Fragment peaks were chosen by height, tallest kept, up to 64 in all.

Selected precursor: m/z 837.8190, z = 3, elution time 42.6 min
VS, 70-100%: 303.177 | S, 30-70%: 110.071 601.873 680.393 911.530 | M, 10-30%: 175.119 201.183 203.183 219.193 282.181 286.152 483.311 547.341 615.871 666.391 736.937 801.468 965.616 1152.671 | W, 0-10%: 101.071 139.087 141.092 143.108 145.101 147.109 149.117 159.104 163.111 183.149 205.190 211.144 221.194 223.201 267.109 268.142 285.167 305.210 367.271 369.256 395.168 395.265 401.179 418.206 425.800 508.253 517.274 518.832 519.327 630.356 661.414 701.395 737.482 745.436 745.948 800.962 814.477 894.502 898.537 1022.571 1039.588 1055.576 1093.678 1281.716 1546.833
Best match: [iTRAQ8plex]-K[iTRAQ8plex]LDAGHELQPLAIVDQR, 0.99
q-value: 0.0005
From protein: Gap junction protein (GJA1, A0A452DQ32)
Residues: 346-362
Species: Capra hircus
Neutral mass: 2510.435 Da
Order not fixed by the main ion series: none
Fragment annotation: 101.071 = imm(Q), 110.071 = imm(H), 175.119 = y1, 183.149 = internal PL-CO, 211.144 = internal PL, 267.109 = internal HE, 282.181 = internal PLA, 285.167 = y2-H2O, 286.152 = y2-NH3, 303.177 = y2, 305.210 = whole tag, 369.256 = b1²⁺, 395.168 = internal AGHE, 395.265 = internal PLAI, 401.179 = y3-NH3, 418.206 = y3, 425.800 = b2²⁺, 483.311 = b3²⁺, 508.253 = internal HELQ, 517.274 = y4, 518.832 = b4²⁺, 547.341 = b5²⁺, 615.871 = b6²⁺, 630.356 = y5, 680.393 = b7²⁺, 701.395 = y6, 736.937 = b8²⁺, 800.962 = b9²⁺, 801.468 = b9²⁺ M+1, 814.477 = y7, 894.502 = y8-NH3, 911.530 = y8, 965.616 = b3, 1022.571 = y9-NH3, 1039.588 = y9, 1093.678 = b5, 1152.671 = y10, 1281.716 = y11, 1546.833 = y14

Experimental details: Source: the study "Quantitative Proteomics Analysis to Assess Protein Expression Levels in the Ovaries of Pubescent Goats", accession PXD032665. This sample is of Capra hircus origin. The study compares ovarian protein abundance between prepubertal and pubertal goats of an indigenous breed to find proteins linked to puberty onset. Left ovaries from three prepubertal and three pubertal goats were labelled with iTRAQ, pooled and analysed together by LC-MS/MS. The sample: strain: Anhui white goat; material: ovary; itraq mix: prepubertal and pubertal ovaries. Proteolysis: trypsin. MS/MS acquired on Q Exactive HF.